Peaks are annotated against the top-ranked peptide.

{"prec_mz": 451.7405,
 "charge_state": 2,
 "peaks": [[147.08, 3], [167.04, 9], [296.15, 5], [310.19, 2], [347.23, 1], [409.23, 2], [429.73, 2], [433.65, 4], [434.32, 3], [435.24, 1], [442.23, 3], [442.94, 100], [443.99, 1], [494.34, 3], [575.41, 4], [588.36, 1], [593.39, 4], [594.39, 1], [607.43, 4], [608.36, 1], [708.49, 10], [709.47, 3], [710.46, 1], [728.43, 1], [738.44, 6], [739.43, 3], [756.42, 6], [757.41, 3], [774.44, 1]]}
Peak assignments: 147.08 = y1 +K; 310.19 = y2 +Y; 494.34 = y4 +PS; 607.43 = y5 +L; 708.49 = y6 +T; 296.15 = b2 +(cam)-HT; 409.23 = b3 +L; 593.39 = b5 +PS; 756.42 = b6 +Y; 575.41 = b5-H2O; 738.44 = b6-H2O; 167.04 = a1; 442.94 = p-H2O++; 594.39 = b5 13C; 608.36 = y5 13C; 709.47 = y6 13C; 757.41 = b6 13C
Proposed sequence: (cam)-HTLPSYK
Match probability: 0.55
Could also be: H(cam)TLPSYK (0.30)
Too few site-determining ions to place the modification firmly.
Source protein: PDZ domain-containing protein 8 (Pdzd8, B9EJ80); Organism: Mus musculus; Precursor neutral mass: 901.466 Da

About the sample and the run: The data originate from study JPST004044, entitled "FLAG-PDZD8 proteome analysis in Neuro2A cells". Sample origin: Mus musculus. Sample details: strain: Neuro2A; material: cells; extract: FLAG immunoprecipitate. Digestion enzyme: trypsin. Source instrument: LTQ Orbitrap. Fragments were measured at unit resolution, so match them within 0.5 m/z.